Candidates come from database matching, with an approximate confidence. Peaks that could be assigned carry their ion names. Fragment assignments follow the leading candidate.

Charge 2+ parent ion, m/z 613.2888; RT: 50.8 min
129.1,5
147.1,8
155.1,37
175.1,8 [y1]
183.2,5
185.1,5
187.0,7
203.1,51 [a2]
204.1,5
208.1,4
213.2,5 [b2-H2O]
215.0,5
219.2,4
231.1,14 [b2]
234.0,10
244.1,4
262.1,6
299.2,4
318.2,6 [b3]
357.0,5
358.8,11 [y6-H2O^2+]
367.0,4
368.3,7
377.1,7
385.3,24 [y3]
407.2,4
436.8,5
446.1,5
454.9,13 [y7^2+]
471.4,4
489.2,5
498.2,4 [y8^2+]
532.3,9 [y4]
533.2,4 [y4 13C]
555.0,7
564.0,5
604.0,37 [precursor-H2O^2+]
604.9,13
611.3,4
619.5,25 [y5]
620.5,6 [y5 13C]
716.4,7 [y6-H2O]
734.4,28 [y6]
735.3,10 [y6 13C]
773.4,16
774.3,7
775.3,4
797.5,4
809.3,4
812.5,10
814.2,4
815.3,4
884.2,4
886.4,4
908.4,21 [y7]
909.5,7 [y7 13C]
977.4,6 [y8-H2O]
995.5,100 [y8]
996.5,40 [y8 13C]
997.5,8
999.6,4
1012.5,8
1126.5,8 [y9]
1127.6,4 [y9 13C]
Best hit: VMSC(pam)DSFPIR, probable
Modified residues: propionamide on C4
Monoisotopic mass: 1224.5631 Da
Error: -0.1 ppm
Backbone bonds with an ion: 8 of 9
Protein match: Zinc finger CCCH-type antiviral protein 1 (ZC3HAV1, Q7Z2W4)
Location: 578-587
Species: Homo sapiens
Residues whose order the peaks leave open: P8-I9

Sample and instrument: Sample: Homo sapiens. Sample conditions: strain: HEK293T; material: cells; treatment: biotin; extract: streptavidin pull-down of biotinylated proteins. The peptides result from digestion with trypsin. The fragmentation method was HCD, and the measurements were made on Orbitrap Fusion. The fragment scans are low resolution (about ±0.5 m/z).